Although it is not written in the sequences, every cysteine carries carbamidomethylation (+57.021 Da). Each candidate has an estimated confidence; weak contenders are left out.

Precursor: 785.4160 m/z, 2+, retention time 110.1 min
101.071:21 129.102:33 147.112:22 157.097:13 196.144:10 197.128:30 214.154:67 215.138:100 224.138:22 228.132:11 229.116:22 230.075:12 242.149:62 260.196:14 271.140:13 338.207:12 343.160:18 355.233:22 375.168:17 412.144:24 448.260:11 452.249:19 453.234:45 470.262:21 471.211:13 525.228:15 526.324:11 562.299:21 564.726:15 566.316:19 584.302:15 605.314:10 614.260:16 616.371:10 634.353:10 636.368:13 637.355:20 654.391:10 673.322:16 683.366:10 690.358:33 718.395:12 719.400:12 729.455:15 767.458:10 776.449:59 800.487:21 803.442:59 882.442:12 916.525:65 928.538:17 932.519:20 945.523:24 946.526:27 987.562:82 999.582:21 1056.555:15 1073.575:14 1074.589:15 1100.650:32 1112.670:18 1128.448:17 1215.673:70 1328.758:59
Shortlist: {"[Gln->pyro-Glu]-QANDLIANLPAYVGK": "90%"}
PTMs: cyclisation to pyroglutamate on the N-terminus
Monoisotopic mass: 1568.8199 Da
Error: -1.5 ppm
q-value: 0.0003
Measured neutral mass: 1568.817 Da
Fragment matches:
101.071 → imm Q
129.102 → y_1-H2O
147.112 → y_1
412.144 → b_4
525.228 → b_5
634.353 → y_6
637.355 → y_12++
932.519 → y_9
Probably co-isolated: QLIDLALLQNGMLK, charge 2, m/z 785.45; its peaks: b_2 242.149, y_2 260.196, b_3 355.233, y_4 448.260, b_4 470.262, y_5 562.299, y_6 690.358, b_7 767.458, y_7 803.442, y_8 916.525, y_9 987.562, y_10 1100.650, y_11 1215.673, y_12 1328.758

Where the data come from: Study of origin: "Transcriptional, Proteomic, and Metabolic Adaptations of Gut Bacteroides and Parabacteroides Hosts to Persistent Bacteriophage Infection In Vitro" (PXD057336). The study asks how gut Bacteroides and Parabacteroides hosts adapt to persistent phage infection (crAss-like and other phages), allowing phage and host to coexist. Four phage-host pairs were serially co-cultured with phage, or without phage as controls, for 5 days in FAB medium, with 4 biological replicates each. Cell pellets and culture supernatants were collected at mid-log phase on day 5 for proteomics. Digest: trypsin. Mass spectrometer: Orbitrap Exploris 480. Fragmentation method: HCD.